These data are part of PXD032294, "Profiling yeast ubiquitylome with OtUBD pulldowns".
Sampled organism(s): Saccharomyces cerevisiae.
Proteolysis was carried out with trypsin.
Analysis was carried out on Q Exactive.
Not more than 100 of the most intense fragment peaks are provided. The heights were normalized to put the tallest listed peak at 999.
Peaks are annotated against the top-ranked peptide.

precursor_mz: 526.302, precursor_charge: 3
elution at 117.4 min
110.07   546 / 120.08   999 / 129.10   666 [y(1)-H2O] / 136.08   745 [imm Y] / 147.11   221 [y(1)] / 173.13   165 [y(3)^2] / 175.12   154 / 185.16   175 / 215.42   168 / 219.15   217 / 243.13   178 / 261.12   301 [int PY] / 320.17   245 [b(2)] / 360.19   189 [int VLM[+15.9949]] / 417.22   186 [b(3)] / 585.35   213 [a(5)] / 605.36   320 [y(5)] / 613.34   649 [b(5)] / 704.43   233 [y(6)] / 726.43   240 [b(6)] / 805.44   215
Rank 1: YRPPVLM[+15.9949]VPYVVK, secure
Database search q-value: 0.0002; Taxon: Saccharomyces cerevisiae; Precursor neutral mass: 1575.884 Da; Order not fixed by the main ion series: Y1-R2, P4-V5, P9-Y10